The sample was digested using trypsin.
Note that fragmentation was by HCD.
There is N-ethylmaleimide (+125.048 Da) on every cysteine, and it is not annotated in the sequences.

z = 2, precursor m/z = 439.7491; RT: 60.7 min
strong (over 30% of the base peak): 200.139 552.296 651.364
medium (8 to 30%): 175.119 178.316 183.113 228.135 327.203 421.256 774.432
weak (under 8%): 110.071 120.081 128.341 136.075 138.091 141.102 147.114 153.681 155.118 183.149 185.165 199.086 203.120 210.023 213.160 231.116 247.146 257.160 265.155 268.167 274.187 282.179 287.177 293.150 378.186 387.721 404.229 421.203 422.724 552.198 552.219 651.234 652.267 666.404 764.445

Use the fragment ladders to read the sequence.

Precursor record: m/z 439.7491 | charge 2+ | neutral mass 877.484 Da.

y ladder from the C-terminus, baseline water + proton = 19.018:
y1 175.119: +156.101 = R
y2 274.187: +99.068 = V
y3 421.256: +147.069 = F
y4 552.296: +131.040 = M
y5 651.364: +99.068 = V
y6 764.445: +113.081 = L/I
Delta mass, final y ion to intact peptide (MH+): 114.05 = N

b series, read from the N-terminus, beginning at a proton (1.007):
b2 228.135: +227.128 = a gap that may be A + R, or L/I + N, or Q + V (this step gives no order)
b3 327.203: +99.068 = V

Peptide match NLVMFVR; calc. mass 877.484 Da. Note that the steps do not separate L from I.

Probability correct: 99%
Ion assignments: 175.119 = y(1) | 274.187 = y(2) | 421.256 = y(3) | 552.296 = y(4) | 651.364 = y(5) | 764.445 = y(6) | 228.135 = b(2) | 327.203 = b(3) | 257.160 = y(2)-NH3 | 404.229 = y(3)-NH3 | 200.139 = a(2) | 185.165 = internal LV-CO | 203.120 = internal VM-CO | 213.160 = internal LV | 231.116 = internal VM | 247.146 = internal FV | 378.186 = internal VMF | 120.081 = Imm-F